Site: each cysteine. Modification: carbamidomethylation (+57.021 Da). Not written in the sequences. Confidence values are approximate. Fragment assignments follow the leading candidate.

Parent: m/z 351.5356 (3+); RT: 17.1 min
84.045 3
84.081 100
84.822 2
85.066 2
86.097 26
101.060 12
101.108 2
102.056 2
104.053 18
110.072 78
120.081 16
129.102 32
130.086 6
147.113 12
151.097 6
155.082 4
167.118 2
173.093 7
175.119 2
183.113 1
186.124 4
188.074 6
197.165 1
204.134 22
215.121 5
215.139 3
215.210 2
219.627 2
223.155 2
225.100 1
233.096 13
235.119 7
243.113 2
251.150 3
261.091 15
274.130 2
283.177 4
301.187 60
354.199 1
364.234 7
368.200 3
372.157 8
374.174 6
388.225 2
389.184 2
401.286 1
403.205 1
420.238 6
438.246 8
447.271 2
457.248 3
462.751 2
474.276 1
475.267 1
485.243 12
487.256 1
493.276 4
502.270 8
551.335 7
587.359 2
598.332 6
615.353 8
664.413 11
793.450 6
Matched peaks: 147.113 y1 +K, 204.134 y2 +G, 301.187 y3 +P, 151.097 y3++, 438.246 y4 +H, 219.627 y4++, 551.335 y5 +L, 664.413 y6 +I, 793.450 y7 +E, 462.751 y8++ +M, 389.184 b3 +KME, 502.270 b4 +I, 615.353 b5 +L, 129.102 y1-H2O, 130.086 y1-NH3, 186.124 y2-H2O, 283.177 y3-H2O, 420.238 y4-H2O, 388.225 y7-H2O++, 243.113 b2-NH3, 372.157 b3-NH3, 485.243 b4-NH3, 598.332 b5-NH3, 368.200 b6-NH3++, 101.108 a1, 474.276 a4, 587.359 a5, 155.082 int(PG), 223.155 int(LH-CO), 233.096 int(ME-CO), 235.119 int(HP), 251.150 int(LH), 261.091 int(ME), 364.234 int(ILH), 374.174 int(MEI), 487.256 int(MEIL), 493.276 int(EILH), 84.045 imm E-H2O, 84.081 imm K-NH3, 86.097 imm L/I, 102.056 imm E, 104.053 imm M, 110.072 imm H
Best hit: KMEILHPGK (0.99)
PTMs: none; Monoisotopic mass: 1051.5848 Da; Precursor error: +0.1 ppm; Matched intensity: 88%; Protein: Complement component C6 (C6, P13671); Measured neutral mass: 1051.585 Da; Order not shown by the fragments: none

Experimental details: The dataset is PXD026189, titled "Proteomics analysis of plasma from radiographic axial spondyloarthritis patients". Sampled organism(s): Homo sapiens. Sample conditions: material: depleted plasma; treatment: adalimumab; clinical group: axial spondyloarthritis, responder. The peptides result from digestion with trypsin. MS/MS acquired on Q Exactive HF.